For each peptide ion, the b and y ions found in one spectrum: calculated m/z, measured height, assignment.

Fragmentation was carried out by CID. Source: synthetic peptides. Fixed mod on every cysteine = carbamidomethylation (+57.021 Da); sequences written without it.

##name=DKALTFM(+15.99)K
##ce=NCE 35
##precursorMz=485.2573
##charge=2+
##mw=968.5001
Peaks
147.113: 2 y1,
214.629: 1 b4(2+),
244.129: 18 b2,
265.153: 1 b5(2+),
271.636: 1 y4(2+),
294.148: 5 y2,
315.166: 15 b3,
328.178: 1 y5(2+),
338.687: 1 b6(2+),
363.696: 1 y6(2+),
412.205: 2 b7(2+),
428.250: 97 b4,
441.217: 13 y3,
529.298: 3 b5,
542.264: 41 y4,
655.348: 55 y5,
676.366: 3 b6,
726.385: 100 y6,
823.402: 6 b7,
854.480: 1 y7
END

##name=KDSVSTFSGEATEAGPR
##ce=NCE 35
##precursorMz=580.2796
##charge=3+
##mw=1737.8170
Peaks
166.084: 1 b3(2+),
175.119: 2 y1,
244.129: 2 b2,
259.134: 1 b5(2+),
265.140: 1 y5(2+),
272.172: 21 y2,
315.664: 9 y6(2+),
329.193: 85 y3,
331.161: 2 b3,
351.182: 9 y7(2+),
383.193: 3 b7(2+),
400.230: 80 y4,
415.704: 2 y8(2+),
426.709: 7 b8(2+),
430.230: 10 b4,
444.215: 9 y9(2+),
455.219: 4 b9(2+),
487.731: 11 y10(2+),
517.262: 5 b5,
519.741: 37 b10(2+),
529.273: 39 y5,
555.259: 52 b11(2+),
561.265: 7 y11(2+),
605.783: 16 b12(2+),
611.789: 6 y12(2+),
618.309: 9 b6,
630.321: 60 y6,
655.305: 7 y13(2+),
670.304: 85 b13(2+),
701.358: 27 y7,
704.839: 1 y14(2+),
705.823: 100 b14(2+),
734.334: 26 b15(2+),
748.355: 2 y15(2+),
765.378: 26 b7,
782.860: 5 b16(2+),
805.868: 1 y16(2+),
830.400: 5 y8,
852.410: 13 b8,
887.422: 7 y9,
909.431: 5 b9,
974.454: 3 y10,
1038.474: 13 b10,
1109.511: 5 b11,
1121.522: 1 y11,
1210.559: 1 b12
END

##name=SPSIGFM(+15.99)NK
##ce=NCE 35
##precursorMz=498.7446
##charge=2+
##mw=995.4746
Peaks
147.113: 1 y1,
185.092: 12 b2,
261.156: 3 y2,
272.124: 5 b3,
278.133: 1 y4(2+),
306.644: 1 y5(2+),
363.186: 1 y6(2+),
385.208: 10 b4,
406.702: 12 y7(2+),
408.191: 6 y3,
442.230: 5 b5,
455.229: 22 y8(2+),
555.260: 15 y4,
589.298: 2 b6,
612.281: 100 y5,
725.365: 17 y6,
736.333: 3 b7,
812.397: 27 y7,
850.376: 2 b8,
909.450: 1 y8
END

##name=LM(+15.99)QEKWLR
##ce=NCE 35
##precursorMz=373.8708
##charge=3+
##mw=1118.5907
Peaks
175.119: 5 y1,
237.645: 6 y3(2+),
261.127: 8 b2,
288.203: 15 y2,
301.692: 10 y4(2+),
323.665: 2 b5(2+),
366.214: 3 y5(2+),
389.185: 3 b3,
416.705: 5 b6(2+),
430.243: 29 y6(2+),
473.247: 2 b7(2+),
474.282: 36 y3,
503.761: 100 y7(2+),
518.228: 10 b4,
602.377: 2 y4,
646.323: 2 b5,
731.420: 1 y5,
832.402: 1 b6,
859.478: 1 y6,
945.486: 1 b7
END

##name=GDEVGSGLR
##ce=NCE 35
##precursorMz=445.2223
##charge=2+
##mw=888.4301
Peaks
173.056: 8 b2,
175.119: 3 y1,
245.143: 1 y5(2+),
288.203: 2 y2,
294.677: 1 y6(2+),
302.098: 14 b3,
345.224: 11 y3,
359.198: 11 y7(2+),
401.167: 45 b4,
416.712: 1 y8(2+),
432.257: 11 y4,
458.188: 5 b5,
489.278: 100 y5,
545.220: 5 b6,
588.346: 23 y6,
602.242: 1 b7,
715.326: 3 b8,
717.389: 5 y7
END

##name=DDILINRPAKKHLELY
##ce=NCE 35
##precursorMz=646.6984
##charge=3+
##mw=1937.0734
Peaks
182.081: 1 y1,
231.061: 3 b2,
295.165: 4 y2,
337.679: 1 y5(2+),
344.145: 15 b3,
401.727: 1 y6(2+),
420.732: 1 b7(2+),
424.208: 1 y3,
457.229: 7 b4,
469.259: 1 b8(2+),
501.293: 1 y8(2+),
537.292: 2 y4,
549.819: 3 y9(2+),
568.825: 1 b10(2+),
570.313: 43 b5,
627.870: 5 y10(2+),
632.872: 5 b11(2+),
674.351: 4 y5,
684.891: 15 y11(2+),
701.402: 1 b12(2+),
741.433: 44 y12(2+),
757.944: 7 b13(2+),
797.975: 100 y13(2+),
802.446: 2 y6,
822.465: 23 b14(2+),
840.457: 2 b7,
854.517: 20 y14(2+),
879.007: 19 b15(2+),
912.031: 1 y15(2+),
930.541: 1 y7,
937.510: 1 b8,
1001.578: 1 y8,
1008.547: 1 b9,
1098.631: 2 y9,
1136.642: 1 b10,
1254.732: 1 y10,
1264.737: 1 b11,
1368.775: 1 y11
END

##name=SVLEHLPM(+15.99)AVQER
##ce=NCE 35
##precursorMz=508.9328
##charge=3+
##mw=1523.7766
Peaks
175.119: 6 y1,
187.108: 88 b2,
266.148: 5 y4(2+),
300.192: 10 b3,
301.666: 3 y5(2+),
304.162: 11 y2,
340.192: 2 b6(2+),
375.184: 4 y6(2+),
388.719: 5 b7(2+),
423.711: 91 y7(2+),
429.234: 7 b4,
432.220: 100 y3,
462.236: 55 b8(2+),
480.253: 29 y8(2+),
497.755: 91 b9(2+),
531.289: 29 y4,
547.289: 67 b10(2+),
548.782: 42 y9(2+),
566.293: 4 b5,
602.326: 45 y5,
611.318: 10 b11(2+),
613.303: 69 y10(2+),
675.840: 6 b12(2+),
679.377: 38 b6,
749.361: 7 y6,
776.430: 1 b7,
846.414: 21 y7,
923.466: 3 b8,
959.498: 2 y8,
994.503: 7 b9,
1093.571: 1 b10
END

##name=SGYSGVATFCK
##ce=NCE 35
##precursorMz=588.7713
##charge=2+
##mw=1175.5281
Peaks
307.143: 11 y2,
308.124: 19 b3,
363.186: 1 y6(2+),
391.697: 1 y7(2+),
395.156: 16 b4,
435.213: 2 y8(2+),
452.178: 7 b5,
454.212: 31 y3,
516.745: 47 y9(2+),
545.255: 8 y10(2+),
551.246: 38 b6,
555.260: 56 y4,
622.283: 24 b7,
626.297: 100 y5,
723.331: 12 b8,
725.365: 19 y6,
782.387: 64 y7,
869.419: 73 y8,
870.399: 33 b9,
1030.430: 14 b10,
1032.482: 4 y9,
1089.503: 1 y10
END

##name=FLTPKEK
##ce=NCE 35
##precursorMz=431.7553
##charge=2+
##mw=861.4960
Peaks
147.113: 2 y1,
251.155: 1 y4(2+),
261.160: 31 b2,
276.155: 1 y2,
294.181: 1 b5(2+),
301.679: 8 y5(2+),
358.221: 2 y6(2+),
358.703: 2 b6(2+),
362.207: 16 b3,
404.250: 5 y3,
459.260: 1 b4,
501.303: 42 y4,
587.355: 1 b5,
602.351: 100 y5,
715.435: 6 y6,
716.398: 7 b6
END

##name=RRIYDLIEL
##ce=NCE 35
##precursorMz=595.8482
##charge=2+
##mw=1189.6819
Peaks
261.145: 3 y2,
295.182: 2 b4(2+),
313.210: 2 b2,
352.696: 100 b5(2+),
374.229: 1 y3,
409.238: 22 b6(2+),
426.294: 1 b3,
465.780: 30 b7(2+),
487.313: 4 y4,
517.798: 1 y8(2+),
530.301: 86 b8(2+),
589.357: 2 b4,
602.340: 1 y5,
704.384: 17 b5,
765.403: 1 y6,
817.468: 2 b6,
878.487: 1 y7,
930.552: 3 b7,
1034.588: 1 y8,
1059.595: 1 b8
END

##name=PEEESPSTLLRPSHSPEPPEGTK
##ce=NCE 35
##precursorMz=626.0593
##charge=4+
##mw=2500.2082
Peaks
217.616: 1 y4(2+),
227.103: 27 b2,
248.160: 2 y2,
266.142: 2 y5(2+),
305.182: 12 y3,
314.669: 9 y6(2+),
356.145: 17 b3,
360.177: 1 y10(3+),
379.190: 2 y7(2+),
389.188: 2 y11(3+),
421.539: 3 y12(3+),
427.716: 46 y8(2+),
434.225: 3 y4,
471.232: 27 y9(2+),
473.572: 2 y13(3+),
485.188: 15 b4,
511.267: 14 y14(3+),
520.927: 22 b14(3+),
531.277: 18 y5,
539.762: 3 y10(2+),
548.962: 4 y15(3+),
549.937: 68 b15(3+),
572.220: 21 b5,
582.288: 24 b16(3+),
583.278: 18 y11(2+),
628.330: 3 y6,
631.804: 4 y12(2+),
644.006: 20 y18(3+),
657.653: 10 b18(3+),
668.841: 4 b12(2+),
669.273: 4 b6,
673.016: 27 y19(3+),
690.004: 3 b19(3+),
709.855: 12 y13(2+),
712.357: 7 b13(2+),
716.031: 16 y20(3+),
733.018: 32 b20(3+),
752.026: 14 b21(3+),
756.305: 13 b7,
757.373: 19 y7,
759.045: 61 y21(3+),
766.397: 11 y14(2+),
780.886: 36 b14(2+),
785.708: 11 b22(3+),
802.059: 43 y22(3+),
822.939: 14 y15(2+),
824.402: 100 b15(2+),
854.425: 52 y8,
857.352: 9 b8,
873.463: 14 y16(2+),
916.979: 3 y17(2+),
937.450: 11 b17(2+),
941.457: 7 y9,
965.505: 11 y18(2+),
970.436: 3 b9,
985.976: 3 b18(2+),
1009.021: 7 y19(2+),
1034.503: 1 b19(2+),
1073.542: 4 y20(2+),
1078.516: 2 y10,
1083.520: 2 b10,
1099.024: 1 b20(2+),
1127.535: 1 b21(2+),
1178.059: 1 b22(2+),
1239.622: 1 b11,
1262.601: 1 y12,
1336.674: 1 b12,
1423.706: 1 b13
END

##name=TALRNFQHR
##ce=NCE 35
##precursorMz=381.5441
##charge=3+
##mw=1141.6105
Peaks
156.593: 1 y2(2+),
173.092: 12 b2,
175.119: 7 y1,
220.622: 1 y3(2+),
221.642: 1 b4(2+),
278.664: 1 b5(2+),
286.176: 2 b3,
294.156: 4 y4(2+),
312.178: 12 y2,
351.178: 3 y5(2+),
352.198: 5 b6(2+),
416.227: 3 b7(2+),
429.228: 7 y6(2+),
440.236: 7 y3,
442.277: 1 b4,
484.757: 9 b8(2+),
485.770: 100 y7(2+),
521.289: 30 y8(2+),
556.320: 2 b5,
587.305: 1 y4,
701.348: 1 y5,
703.389: 1 b6,
831.447: 1 b7
END